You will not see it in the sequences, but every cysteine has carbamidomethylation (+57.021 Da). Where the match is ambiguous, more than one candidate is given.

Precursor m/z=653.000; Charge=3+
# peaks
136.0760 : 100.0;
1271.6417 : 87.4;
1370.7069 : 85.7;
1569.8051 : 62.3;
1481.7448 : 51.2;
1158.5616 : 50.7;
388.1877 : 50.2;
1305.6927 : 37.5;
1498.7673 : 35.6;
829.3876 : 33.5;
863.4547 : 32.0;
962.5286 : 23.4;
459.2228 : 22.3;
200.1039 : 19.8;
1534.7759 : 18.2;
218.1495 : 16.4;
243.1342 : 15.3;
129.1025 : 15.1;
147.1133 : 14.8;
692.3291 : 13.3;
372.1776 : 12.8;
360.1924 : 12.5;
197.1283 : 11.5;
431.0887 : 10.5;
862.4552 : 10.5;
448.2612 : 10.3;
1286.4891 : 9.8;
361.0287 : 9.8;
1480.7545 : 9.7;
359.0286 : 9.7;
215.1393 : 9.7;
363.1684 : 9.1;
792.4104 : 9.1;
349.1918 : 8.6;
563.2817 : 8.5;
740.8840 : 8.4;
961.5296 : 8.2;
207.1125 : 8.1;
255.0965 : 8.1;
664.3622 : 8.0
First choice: (-17.03)-QLYAQVISNKHEDVMAK
Estimated confidence: 99%
PTMs: cyclisation to pyroglutamate on the N-terminus; Bond coverage: 12 of 16; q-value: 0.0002; Protein match: 26S proteasome non-ATPase regulatory subunit 1 (LOC118267453, A0A2H1W0Q6); Protein positions: 715-731; Stretches of unproven order: Q1-Y3, S8-K10
Matched peaks:
* 129.1025 = y1-H2O
* 136.0760 = imm Y
* 147.1133 = y1
* 197.1283 = a2
* 200.1039 = internal-AQ
* 207.1125 = b2-H2O
* 218.1495 = y2
* 349.1918 = y3
* 360.1924 = a3
* 363.1684 = internal-YAQ
* 388.1877 = b3
* 448.2612 = y4
* 459.2228 = b4
* 563.2817 = y5
* 692.3291 = y6
* 740.8840 = y13-H2O^2
* 829.3876 = y7
* 1158.5616 = y10
* 1271.6417 = y11
* 1370.7069 = y12
* 1480.7545 = y13-H2O
* 1481.7448 = y13-NH3
* 1498.7673 = y13
* 1569.8051 = y14

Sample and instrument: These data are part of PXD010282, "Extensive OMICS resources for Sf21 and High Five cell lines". The study covers Spodoptera frugiperda and Trichoplusia ni. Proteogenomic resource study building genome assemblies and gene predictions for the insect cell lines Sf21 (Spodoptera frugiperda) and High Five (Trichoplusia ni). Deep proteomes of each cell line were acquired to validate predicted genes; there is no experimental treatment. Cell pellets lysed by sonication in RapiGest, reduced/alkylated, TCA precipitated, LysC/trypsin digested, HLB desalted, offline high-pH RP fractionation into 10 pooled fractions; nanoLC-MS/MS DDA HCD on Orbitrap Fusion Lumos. Sample details: strain: High Five; material: cells; extract: tryptic peptides, high pH reversed-phase prefractionated; method: MaxQuant Andromeda peak list, HCD FTMS. The proteins were cleaved with trypsin. Fragment peaks have been charge-reduced to 1+ wherever their charge could be determined.